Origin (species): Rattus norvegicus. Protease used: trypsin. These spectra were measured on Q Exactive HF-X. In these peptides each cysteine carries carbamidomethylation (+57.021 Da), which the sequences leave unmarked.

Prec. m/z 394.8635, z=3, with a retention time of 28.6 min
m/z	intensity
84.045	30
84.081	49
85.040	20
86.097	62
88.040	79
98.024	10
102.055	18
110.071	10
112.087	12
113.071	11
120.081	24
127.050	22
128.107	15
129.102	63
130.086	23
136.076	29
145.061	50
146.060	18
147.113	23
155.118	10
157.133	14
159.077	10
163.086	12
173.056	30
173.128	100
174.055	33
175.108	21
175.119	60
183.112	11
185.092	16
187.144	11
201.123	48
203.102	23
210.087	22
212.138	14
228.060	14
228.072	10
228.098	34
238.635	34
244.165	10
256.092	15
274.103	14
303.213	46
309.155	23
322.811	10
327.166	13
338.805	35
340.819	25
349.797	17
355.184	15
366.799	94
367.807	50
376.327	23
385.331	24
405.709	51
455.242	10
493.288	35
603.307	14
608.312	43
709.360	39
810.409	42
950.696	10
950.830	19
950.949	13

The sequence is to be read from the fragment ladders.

Precursor: m/z 394.8635; charge: 3+; neutral mass: 1181.569 Da.

Starting from water plus a proton (19.018), the y series reads from the C-terminus:
y1 175.119: +156.101 = R
y2 303.213: +128.094 = K
y3 493.288: +190.075 = W(+3.99)
y4 608.312: +115.024 = D
y5 709.360: +101.048 = T
y6 810.409: +101.049 = T
From the last y ion to the whole peptide (MH+): 372.17 = maybe W + W

The b ladder begins at 1.007 (a proton) and is read from the N-terminus:
b2 173.056: +172.049 = a gap (could be D + G, in either order)
b3 274.103: +101.047 = T

Given the precursor mass, the b ion at 274.103 and the y ion at 810.409 break bonds that are 99.07 apart: V

Sequence with mass gaps: (172.049 Da)TVTTDW[Trp->Kynurenin]KR.

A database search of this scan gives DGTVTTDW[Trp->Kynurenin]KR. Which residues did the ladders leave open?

DG weighs 172.048, for the gap of 172.049.
The peptide's calculated mass is 1181.568 Da.

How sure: strong
Peak assignments: 175.12: y1, 303.21: y2, 493.29: y3, 608.31: y4, 709.36: y5, 355.18: y5²⁺, 810.41: y6, 405.71: y6²⁺, 455.24: y7²⁺, 173.06: b2, 274.10: b3, 238.64: y3-NH3²⁺, 256.09: b3-H2O, 88.04: a1, 145.06: a2, 84.08: imm K-NH3, 112.09: imm R-NH3